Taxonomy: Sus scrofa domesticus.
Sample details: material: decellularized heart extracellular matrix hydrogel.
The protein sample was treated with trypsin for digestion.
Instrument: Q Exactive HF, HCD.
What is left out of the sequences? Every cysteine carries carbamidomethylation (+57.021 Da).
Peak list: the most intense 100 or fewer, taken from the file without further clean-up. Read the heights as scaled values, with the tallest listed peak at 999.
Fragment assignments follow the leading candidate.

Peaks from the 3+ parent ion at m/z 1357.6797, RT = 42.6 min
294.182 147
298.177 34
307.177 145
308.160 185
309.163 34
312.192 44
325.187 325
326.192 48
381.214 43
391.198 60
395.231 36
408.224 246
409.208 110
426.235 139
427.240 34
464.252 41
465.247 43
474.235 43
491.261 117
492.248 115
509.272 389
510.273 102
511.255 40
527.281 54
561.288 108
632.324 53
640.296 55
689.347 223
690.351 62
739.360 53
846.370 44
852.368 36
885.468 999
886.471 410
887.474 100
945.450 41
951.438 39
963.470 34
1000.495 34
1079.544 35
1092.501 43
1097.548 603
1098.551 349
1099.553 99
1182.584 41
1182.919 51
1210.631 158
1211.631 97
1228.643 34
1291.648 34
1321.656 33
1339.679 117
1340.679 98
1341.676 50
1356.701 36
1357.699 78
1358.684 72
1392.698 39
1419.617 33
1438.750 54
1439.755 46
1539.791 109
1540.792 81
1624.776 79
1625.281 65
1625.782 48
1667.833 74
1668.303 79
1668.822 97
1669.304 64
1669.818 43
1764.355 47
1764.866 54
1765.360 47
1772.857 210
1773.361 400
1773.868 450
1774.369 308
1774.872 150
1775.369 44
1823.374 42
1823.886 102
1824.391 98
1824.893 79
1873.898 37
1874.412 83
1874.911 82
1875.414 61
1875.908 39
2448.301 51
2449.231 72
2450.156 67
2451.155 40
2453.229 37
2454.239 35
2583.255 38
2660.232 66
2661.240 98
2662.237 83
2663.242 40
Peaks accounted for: 294.18 internal-PLT-H2O, 298.18 internal-PLS, 307.18 b3-H2O, 308.16 b3-NH3, 309.16 b3-NH3 M+1, 312.19 internal-PLT, 325.19 b3, 326.19 b3 M+1, 408.22 b4-H2O, 409.21 b4-NH3, 426.24 b4, 427.24 b4 M+1, 509.27 b5-H2O, 510.27 b5-H2O M+1, 527.28 b5, 561.29 y5, 632.32 y6, 689.35 y7, 690.35 y7 M+1, 885.47 y9, 886.47 y9 M+1, 887.47 y9 M+2, 1000.50 y10, 1079.54 y11-H2O, 1097.55 y11, 1098.55 y11 M+1, 1099.55 y11 M+2, 1210.63 y12, 1211.63 y12 M+1, 1291.65 y25²⁺, 1321.66 y13-H2O, 1339.68 y13, 1340.68 y13 M+1, 1341.68 y13 M+2, 1438.75 y14, 1439.76 y14 M+1, 1539.79 y15, 1540.79 y15 M+1, 1772.86 y34²⁺, 1773.36 y34²⁺ M+1, 1773.87 y34²⁺ M+2, 1774.37 y34²⁺ M+3, 1823.37 y35²⁺, 1823.89 y35²⁺ M+1, 1824.39 y35²⁺ M+2, 1824.89 y35²⁺ M+3, 1873.90 y36²⁺, 1874.41 y36²⁺ M+1, 1874.91 y36²⁺ M+2, 1875.41 y36²⁺ M+3, 2453.23 y24, 2454.24 y24 M+1
Candidates:
1. NPLTTPLSGCTFTVEGAGLTEEQKTVEIPDPVGAGEEVK	99%
Elemental formula: C176H284N44O64S | Theoretical neutral mass: 4070.0042 Da | Matched intensity: 74% | Bonds covered: 15 of 38 | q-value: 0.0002 | Protein: Protein-glutamine gamma-glutamyltransferase 2 (TGM2, A0A0B8RZZ6) | Taxon: Sus scrofa | Precursor neutral mass: 4070.017 Da | Residues whose order the peaks leave open: N1-L3, P6-V14, G16-K24, P31-V32, G35-K39